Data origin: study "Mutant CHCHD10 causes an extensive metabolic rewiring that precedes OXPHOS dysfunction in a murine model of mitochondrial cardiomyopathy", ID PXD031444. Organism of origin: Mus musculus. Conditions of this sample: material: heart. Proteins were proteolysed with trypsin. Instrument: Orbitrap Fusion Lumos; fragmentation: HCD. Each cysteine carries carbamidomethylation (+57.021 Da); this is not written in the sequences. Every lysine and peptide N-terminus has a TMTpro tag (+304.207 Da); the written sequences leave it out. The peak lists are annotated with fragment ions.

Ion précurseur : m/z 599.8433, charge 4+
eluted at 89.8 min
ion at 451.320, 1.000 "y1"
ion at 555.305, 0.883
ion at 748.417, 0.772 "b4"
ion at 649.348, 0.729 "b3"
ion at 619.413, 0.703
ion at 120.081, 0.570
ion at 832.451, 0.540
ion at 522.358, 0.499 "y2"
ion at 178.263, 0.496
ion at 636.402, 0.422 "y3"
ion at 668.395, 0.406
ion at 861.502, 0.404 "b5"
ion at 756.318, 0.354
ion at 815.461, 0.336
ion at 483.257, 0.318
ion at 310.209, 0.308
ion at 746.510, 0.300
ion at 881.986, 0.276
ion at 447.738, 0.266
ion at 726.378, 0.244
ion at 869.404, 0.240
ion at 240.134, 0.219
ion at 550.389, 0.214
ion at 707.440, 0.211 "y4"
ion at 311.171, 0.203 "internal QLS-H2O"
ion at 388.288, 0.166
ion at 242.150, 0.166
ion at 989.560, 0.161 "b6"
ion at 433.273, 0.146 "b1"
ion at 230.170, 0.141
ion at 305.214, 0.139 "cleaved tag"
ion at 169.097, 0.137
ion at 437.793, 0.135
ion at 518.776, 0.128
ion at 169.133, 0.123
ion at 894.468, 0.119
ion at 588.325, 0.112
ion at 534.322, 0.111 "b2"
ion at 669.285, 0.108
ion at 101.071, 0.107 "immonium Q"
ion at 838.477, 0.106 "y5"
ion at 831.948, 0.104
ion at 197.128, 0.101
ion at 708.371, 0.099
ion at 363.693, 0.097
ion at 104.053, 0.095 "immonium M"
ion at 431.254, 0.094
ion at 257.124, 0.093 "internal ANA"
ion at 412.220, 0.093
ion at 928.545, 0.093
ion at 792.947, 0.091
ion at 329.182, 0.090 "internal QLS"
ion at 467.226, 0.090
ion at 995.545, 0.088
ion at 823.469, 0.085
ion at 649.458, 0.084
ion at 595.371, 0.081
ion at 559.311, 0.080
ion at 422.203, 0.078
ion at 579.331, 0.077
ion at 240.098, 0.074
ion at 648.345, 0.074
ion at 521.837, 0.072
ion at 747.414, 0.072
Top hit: QTDVLQQLSIQMANAK
Posterior probability: 99%
PTMs: only the fixed ones
Calculated mass: 2395.3390 Da
Precursor mass error: +2.1 ppm
Matched intensity: 35%
Species: Mus musculus
Measured neutral mass: 2395.344 Da
Stretches of unproven order: Q7-Q11